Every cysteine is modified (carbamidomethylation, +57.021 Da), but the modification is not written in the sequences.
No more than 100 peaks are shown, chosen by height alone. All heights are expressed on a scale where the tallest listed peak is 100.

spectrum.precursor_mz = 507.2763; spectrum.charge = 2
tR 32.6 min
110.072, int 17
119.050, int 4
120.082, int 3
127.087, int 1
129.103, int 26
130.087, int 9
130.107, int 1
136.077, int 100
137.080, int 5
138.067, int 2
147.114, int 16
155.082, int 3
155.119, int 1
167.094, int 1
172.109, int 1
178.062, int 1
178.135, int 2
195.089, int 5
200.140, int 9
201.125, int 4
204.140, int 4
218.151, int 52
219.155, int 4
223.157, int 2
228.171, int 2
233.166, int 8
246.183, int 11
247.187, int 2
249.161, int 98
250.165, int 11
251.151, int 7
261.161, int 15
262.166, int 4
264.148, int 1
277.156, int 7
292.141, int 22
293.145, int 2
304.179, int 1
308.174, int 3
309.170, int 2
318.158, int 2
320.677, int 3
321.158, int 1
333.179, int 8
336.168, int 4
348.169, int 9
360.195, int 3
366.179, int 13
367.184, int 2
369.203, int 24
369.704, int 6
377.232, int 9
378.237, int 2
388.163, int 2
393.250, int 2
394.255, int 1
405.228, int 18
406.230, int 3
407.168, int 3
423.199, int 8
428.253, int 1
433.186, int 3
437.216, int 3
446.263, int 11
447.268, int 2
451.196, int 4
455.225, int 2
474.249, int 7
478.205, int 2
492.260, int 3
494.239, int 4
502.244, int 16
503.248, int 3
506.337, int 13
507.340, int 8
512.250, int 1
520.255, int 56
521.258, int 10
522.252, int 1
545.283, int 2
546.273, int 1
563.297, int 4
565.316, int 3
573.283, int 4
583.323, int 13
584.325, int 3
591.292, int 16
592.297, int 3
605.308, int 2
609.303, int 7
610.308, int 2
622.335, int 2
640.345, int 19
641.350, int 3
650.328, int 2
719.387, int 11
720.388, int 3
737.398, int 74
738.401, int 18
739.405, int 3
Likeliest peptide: YLPGHLDAK (99%)
Formula: C47H72N12O13
Protein: Izumo sperm-egg fusion protein 1 (IZUMO1, Q8IYV9)
Neutral mass: 1012.538 Da
Order taken from the database: Y1-L2
Peak assignments: y1 147.114, y2 218.151, y3 333.179, y4 446.263, y5 583.323, y6 640.345, y6++ 320.677, y7 737.398, y7++ 369.203, b2 277.156, y1-H2O 129.103, y1-NH3 130.087, y2-H2O 200.140, y2-NH3 201.125, y4-H2O 428.253, y5-H2O 565.316, y6-H2O 622.335, y7-H2O 719.387, y7-H2O++ 360.195, a2 249.161, int PG-CO 127.087, int PG 155.082, int GH-CO 167.094, int GH 195.089, int HL-CO 223.157, int HL 251.151, int PGH 292.141, int GHL 308.174, int HLD 366.179, int LPGH 405.228, int GHLD 423.199, int HLDA 437.216, int PGHLD 520.255, int PGHLDA 591.292, imm. H 110.072, imm. Y 136.077, y1-H2O iso1 130.107, imm. Y iso1 137.080, y2 iso1 219.155, a2 iso1 250.165, int PGH iso1 293.145, int HLD iso1 367.184, y7++ iso1 369.704, int LPGH iso1 406.230, y4 iso1 447.268, int PGHLD iso1 521.258, y5 iso1 584.325, int PGHLDA iso1 592.297, y6 iso1 641.350, y7-H2O iso1 720.388, y7 iso1 738.401, y7 iso2 739.405

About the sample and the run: The material is from Homo sapiens. Peptides were fragmented with HCD.